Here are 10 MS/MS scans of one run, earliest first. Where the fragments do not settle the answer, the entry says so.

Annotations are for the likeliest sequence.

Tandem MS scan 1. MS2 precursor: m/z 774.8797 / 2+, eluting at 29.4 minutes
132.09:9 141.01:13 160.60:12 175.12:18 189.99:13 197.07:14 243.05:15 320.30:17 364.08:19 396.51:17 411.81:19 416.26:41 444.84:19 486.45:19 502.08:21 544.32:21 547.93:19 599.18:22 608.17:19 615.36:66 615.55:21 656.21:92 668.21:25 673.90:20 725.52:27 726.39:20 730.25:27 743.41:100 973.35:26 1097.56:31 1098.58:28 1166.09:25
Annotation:
743.41 → y6
615.36 → y5
416.26 → y3
544.32 → y4
726.39 → y6-17
175.12 → y1
Assignment: VESAGDM(+15.99)VQAQQLR picked at isotope +1 (0.80); else other (0.20)

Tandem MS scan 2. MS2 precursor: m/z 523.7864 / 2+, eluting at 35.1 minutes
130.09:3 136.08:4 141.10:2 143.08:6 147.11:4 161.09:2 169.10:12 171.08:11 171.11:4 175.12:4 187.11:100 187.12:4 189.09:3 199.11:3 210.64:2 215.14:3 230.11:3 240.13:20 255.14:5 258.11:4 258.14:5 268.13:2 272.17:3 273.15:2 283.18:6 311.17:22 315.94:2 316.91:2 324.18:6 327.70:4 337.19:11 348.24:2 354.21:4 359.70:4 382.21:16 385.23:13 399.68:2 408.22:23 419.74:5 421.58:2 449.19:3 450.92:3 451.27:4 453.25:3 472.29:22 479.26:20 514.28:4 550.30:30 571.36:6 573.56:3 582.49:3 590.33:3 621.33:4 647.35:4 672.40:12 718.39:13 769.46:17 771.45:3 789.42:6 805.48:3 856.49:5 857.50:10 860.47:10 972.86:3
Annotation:
187.11 → y2
550.30 → b7
408.22 → int(PAAAP)
311.17 → b4
240.13 → b3
479.26 → b6
382.21 → b5
718.39 → b9
169.10 → b2
337.19 → int(APAP)
860.47 → b11
143.08 → int(AA)
283.18 → a4
789.42 → b10
258.14 → y3
647.35 → b8
354.21 → a5
451.27 → a6
141.10 → a2
Assignment: APAAAPAPAAAPA (0.99)
Formula: C47H75N13O14
Mass error: +2.5 ppm
Share of listed intensity explained: 59%
Source protein: Antenna complex alpha/beta subunit domain-containing protein (THSYN_31120, A0A2K8UJJ5)
Termini: one end was not made by the enzyme

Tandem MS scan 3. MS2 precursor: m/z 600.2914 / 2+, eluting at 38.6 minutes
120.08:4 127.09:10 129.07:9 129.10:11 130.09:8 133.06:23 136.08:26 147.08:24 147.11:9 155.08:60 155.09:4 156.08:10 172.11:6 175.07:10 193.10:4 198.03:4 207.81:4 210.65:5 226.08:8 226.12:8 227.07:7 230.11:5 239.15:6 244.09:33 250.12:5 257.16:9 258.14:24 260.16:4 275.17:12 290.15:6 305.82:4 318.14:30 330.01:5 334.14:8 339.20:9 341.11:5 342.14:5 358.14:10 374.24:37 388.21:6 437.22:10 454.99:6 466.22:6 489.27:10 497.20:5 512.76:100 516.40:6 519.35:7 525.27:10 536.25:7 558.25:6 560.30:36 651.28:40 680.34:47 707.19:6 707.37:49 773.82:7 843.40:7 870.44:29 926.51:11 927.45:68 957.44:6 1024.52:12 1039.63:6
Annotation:
512.76 → y9^2+
927.45 → y8
155.08 → int(PG)
707.37 → y6
651.28 → int(PGYFAD)
374.24 → y3
560.30 → y5
318.14 → int(PGY)
870.44 → y7
136.08 → imm. Y
147.08 → a2
258.14 → y2-17
275.17 → y2
1024.52 → y9
129.10 → y1-18
175.07 → b2
127.09 → int(PG-28)
489.27 → y4
147.11 → y1
257.16 → y2-18
130.09 → y1-17
334.14 → int(FAD)
536.25 → int(PGYFA)
120.08 → imm. F
Assignment: SSPGYFADVQK picked at isotope +1 (0.99)
Formula: C54H79N13O18
Share of listed intensity explained: 65%
Source protein: Uptake hydrogenase large subunit (THSYN_18905, A0A2K8UB45)

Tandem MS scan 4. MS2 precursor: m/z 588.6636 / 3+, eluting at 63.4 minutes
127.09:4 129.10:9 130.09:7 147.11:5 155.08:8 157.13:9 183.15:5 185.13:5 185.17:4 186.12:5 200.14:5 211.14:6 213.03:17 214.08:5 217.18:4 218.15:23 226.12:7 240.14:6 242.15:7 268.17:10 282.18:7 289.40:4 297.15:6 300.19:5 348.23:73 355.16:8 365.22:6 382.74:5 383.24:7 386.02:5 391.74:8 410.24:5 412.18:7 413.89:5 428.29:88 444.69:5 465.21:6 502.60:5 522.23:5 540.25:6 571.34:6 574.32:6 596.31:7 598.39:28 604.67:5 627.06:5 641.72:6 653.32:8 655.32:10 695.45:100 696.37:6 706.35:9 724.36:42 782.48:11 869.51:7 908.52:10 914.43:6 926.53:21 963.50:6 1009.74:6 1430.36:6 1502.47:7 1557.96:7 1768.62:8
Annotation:
695.45 → y7
428.29 → y4
348.23 → y7^2+
724.36 → b9
598.39 → y6
218.15 → y2
926.53 → y10
782.48 → y8
908.52 → y10-18
268.17 → int(PGL)
706.35 → b9-18
157.13 → a2
129.10 → y1-18
391.74 → y8^2+
653.32 → b8
355.16 → int(PAGE)
155.08 → int(GP)
242.15 → b3
596.31 → b7
383.24 → y8-18^2+ isotope
282.18 → int(PLA)
869.51 → y9
130.09 → y1-17
412.18 → int(PAGEG)
226.12 → int(AGP)
297.15 → int(AGPA)
211.14 → int(LP)
696.37 → a9
365.22 → int(PGLP)
382.74 → y8-18^2+
410.24 → b5
147.11 → y1
185.13 → b2
183.15 → int(LP-28)
200.14 → y2-18
127.09 → int(GP-28)
Assignment: LAGPAGEGAIGSSPGLPLAK picked at isotope +1 (0.99)
Formula: C78H131N21O25
Share of listed intensity explained: 77%
Source protein: Branched chain amino acid ABC transporter substrate-binding protein (THSYN_19440, A0A2K8UBE9)

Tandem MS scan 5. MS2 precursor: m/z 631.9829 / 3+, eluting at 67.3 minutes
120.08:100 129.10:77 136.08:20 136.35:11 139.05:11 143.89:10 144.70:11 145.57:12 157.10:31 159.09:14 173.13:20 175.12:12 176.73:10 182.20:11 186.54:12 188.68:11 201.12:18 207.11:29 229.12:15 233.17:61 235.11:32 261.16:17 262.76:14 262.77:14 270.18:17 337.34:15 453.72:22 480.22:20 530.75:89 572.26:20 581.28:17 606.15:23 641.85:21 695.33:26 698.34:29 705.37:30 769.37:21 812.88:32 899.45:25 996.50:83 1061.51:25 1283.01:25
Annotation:
120.08 → imm. F
530.75 → y10^2+
996.50 → y10-64
129.10 → a2
233.17 → int(FL-28)
235.11 → int(SF)
157.10 → b2
705.37 → y7-64
207.11 → int(SF-28)
698.34 → y6
695.33 → y13^2+
899.45 → y9-64
453.72 → y8^2+
769.37 → y7
480.22 → y4
173.13 → int(IS-28)
201.12 → int(IS)
581.28 → y11^2+
261.16 → int(FL)
270.18 → b3
229.12 → int(LD)
175.12 → y1
Assignment: GVISFLDTPGHAAFSAM(+15.99)R picked at isotope +1 (0.99)
Formula: C84H129N23O25S
Share of listed intensity explained: 71%
Source protein: Translation initiation factor IF-2 (infB, A0A2K8U6V3)

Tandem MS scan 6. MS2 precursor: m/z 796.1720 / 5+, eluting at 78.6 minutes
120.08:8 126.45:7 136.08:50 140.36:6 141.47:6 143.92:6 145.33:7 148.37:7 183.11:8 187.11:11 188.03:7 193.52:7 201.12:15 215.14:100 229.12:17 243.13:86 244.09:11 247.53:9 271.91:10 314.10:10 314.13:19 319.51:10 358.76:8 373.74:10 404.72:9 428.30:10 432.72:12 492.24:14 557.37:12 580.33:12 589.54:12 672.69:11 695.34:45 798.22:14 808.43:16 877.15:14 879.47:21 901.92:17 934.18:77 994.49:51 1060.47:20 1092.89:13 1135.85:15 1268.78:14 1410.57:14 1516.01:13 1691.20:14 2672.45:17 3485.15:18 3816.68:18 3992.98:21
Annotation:
215.14 → a2
243.13 → b2
994.49 → y8
136.08 → imm. Y
695.34 → y5
879.47 → y7
314.13 → int(PTD)
229.12 → int(EV)
808.43 → y6
201.12 → int(EV-28)
580.33 → y4
244.09 → int(QD)
404.72 → y6^2+
Assignment: LEEVVDIAEHGYTEAAHYNYAPTDYQDALDNYRK picked at isotope +3 (0.60); else other (0.40)

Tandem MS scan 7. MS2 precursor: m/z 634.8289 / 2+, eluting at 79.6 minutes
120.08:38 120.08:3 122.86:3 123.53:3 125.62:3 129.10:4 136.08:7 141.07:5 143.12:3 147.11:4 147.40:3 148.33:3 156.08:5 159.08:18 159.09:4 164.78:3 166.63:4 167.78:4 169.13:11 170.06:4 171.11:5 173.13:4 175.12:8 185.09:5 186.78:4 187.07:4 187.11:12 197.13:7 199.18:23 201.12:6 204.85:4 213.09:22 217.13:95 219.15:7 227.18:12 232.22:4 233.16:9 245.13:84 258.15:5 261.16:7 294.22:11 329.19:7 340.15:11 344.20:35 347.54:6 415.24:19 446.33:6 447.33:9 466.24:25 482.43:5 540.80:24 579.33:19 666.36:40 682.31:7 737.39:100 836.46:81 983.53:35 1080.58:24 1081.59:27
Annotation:
737.39 → y7
245.13 → y2-17
836.46 → y8
666.36 → y6
120.08 → imm. F
344.20 → int(PFV)
983.53 → y9
1081.59 → y10 isotope
466.24 → y4
540.80 → y10^2+
1080.58 → y10
579.33 → y5
415.24 → int(PFVA)
159.08 → a2
233.16 → int(LF-28)
175.12 → y1
261.16 → int(LF)
201.12 → int(SL)
258.15 → int(VAS)
171.11 → int(VA)
187.07 → b2
173.13 → int(SL-28)
143.12 → int(VA-28)
Assignment: GEPFVASLFGSR picked at isotope +2 (0.99)
Formula: C58H87N15O17
Share of listed intensity explained: 65%
Source protein: OmpA-like domain-containing protein (THSYN_06965, A0A2K8U588)

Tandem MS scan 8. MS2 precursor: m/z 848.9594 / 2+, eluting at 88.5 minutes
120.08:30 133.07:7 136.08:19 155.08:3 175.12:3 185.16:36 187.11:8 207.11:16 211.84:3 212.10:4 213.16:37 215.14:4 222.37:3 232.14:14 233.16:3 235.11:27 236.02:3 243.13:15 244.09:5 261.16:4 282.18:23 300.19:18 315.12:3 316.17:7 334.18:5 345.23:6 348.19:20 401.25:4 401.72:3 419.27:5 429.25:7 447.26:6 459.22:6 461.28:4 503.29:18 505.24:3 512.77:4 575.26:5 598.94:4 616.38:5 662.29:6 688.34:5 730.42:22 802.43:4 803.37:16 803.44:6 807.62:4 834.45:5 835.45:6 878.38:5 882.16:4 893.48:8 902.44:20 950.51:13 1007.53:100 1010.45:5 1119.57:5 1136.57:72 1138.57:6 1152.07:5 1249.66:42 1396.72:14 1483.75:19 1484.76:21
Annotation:
1007.53 → y10
1136.57 → y11
1249.66 → y12
213.16 → b2
185.16 → a2
120.08 → imm. F
235.11 → int(SF)
282.18 → b3-18
730.42 → y7
1484.76 → y14 isotope
348.19 → int(SFL)
1483.75 → y14
136.08 → imm. Y
300.19 → b3
503.29 → y5
207.11 → int(SF-28)
243.13 → int(LE)
1396.72 → y13
232.14 → y2
950.51 → y9
187.11 → int(VS)
893.48 → y8
316.17 → int(VSF-18)
429.25 → b4-18
447.26 → b4
803.44 → b8
345.23 → y3
419.27 → a4
334.18 → int(VSF)
616.38 → y6
244.09 → int(EGG)
215.14 → int(LE-28)
261.16 → int(FL)
175.12 → y1
233.16 → int(FL-28)
Assignment: IVSFLEGGYNLSALGR picked at isotope +1 (0.99)
Formula: C77H122N20O23
Share of listed intensity explained: 81%
Source protein: Deacetylase (THSYN_26950, A0A2K8UFD9)

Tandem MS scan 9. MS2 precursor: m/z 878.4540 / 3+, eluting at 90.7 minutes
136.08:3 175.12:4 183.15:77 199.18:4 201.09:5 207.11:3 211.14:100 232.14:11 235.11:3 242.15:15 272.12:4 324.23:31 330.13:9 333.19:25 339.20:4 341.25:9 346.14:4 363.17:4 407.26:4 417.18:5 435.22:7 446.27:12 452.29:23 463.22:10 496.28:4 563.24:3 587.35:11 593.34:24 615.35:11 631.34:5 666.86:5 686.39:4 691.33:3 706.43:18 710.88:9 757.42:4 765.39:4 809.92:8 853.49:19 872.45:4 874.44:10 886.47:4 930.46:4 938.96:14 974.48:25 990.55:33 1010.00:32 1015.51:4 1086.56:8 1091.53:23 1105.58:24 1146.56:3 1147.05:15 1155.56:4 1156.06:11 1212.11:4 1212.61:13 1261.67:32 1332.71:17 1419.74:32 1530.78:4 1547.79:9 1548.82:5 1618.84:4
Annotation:
211.14 → b2
183.15 → a2
990.55 → y8
1010.00 → y19^2+
1419.74 → y13
1261.67 → y11
324.23 → b3
333.19 → y3
974.48 → y18^2+
593.34 → y5
1105.58 → y9
1091.53 → y20^2+
452.29 → b4
853.49 → y7
706.43 → y6
1332.71 → y12
242.15 → int(IQ)
1147.05 → y21-17^2+
938.96 → y17^2+
446.27 → y4
587.35 → a5
232.14 → y2
615.35 → b5
874.44 → y16^2+
330.13 → int(AEE)
1547.79 → y14
809.92 → y15^2+
1086.56 → b10
666.86 → y12^2+
201.09 → int(AE)
631.34 → y11^2+
363.17 → int(QYA)
1015.51 → b9
1530.78 → y14-17
872.45 → parent-18^3+
686.39 → b6
1212.11 → y22^2+
175.12 → y1
757.42 → b7
1155.56 → y21^2+
886.47 → b8
272.12 → int(AAE)
1618.84 → y15
765.39 → y14-18^2+
207.11 → int(YA-28)
1146.56 → y21-18^2+
235.11 → int(YA)
136.08 → imm. Y
Assignment: PLIQYAAEEAQSAGVDHFIFITGR (0.99)
Formula: C120H181N31O36
Mass error: +4.4 ppm
Share of listed intensity explained: 88%
Source protein: UTP--glucose-1-phosphate uridylyltransferase (THSYN_21920, A0A2K8UCL5)

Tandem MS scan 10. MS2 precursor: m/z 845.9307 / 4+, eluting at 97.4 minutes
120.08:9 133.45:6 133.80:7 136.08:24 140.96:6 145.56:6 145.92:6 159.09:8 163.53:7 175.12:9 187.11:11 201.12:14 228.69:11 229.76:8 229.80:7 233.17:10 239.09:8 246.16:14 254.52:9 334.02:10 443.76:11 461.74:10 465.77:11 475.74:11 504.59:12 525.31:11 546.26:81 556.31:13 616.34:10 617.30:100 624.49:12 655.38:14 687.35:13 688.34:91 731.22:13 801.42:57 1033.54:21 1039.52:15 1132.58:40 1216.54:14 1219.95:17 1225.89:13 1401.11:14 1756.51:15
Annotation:
617.30 → y6
688.34 → y7
546.26 → y5
801.42 → y8
1132.58 → y11
136.08 → imm. Y
1033.54 → b11
201.12 → int(LS)
655.38 → b7
246.16 → y2
556.31 → b6
187.11 → int(SV)
120.08 → imm. F
175.12 → y1
Assignment: LGAQSVVSGAYGPNAFDTLSAAGIAM(+15.99)LLAAGNEAR picked at isotope +1 (0.85); else other (0.15)
Formula: C146H235N41O49S
Share of listed intensity explained: 62%
Source protein: Dinitrogenase iron-molybdenum cofactor biosynthesis protein (THSYN_19135, A0A2K8UBC1)

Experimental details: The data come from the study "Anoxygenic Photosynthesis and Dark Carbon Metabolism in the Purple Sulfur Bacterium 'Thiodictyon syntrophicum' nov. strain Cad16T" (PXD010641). Species of origin: Candidatus Thiodictyon syntrophicum str. Cad16. Sample details: strain: Cad16T; genome: GCA_002813775.1; material: cells from in situ dialysis bag culture; medium: autotrophic Pfennig's medium II; setting: Lake Cadagno chemocline, in situ. The peptides come from proteins digested with trypsin. Acquisition: HCD on Q Exactive.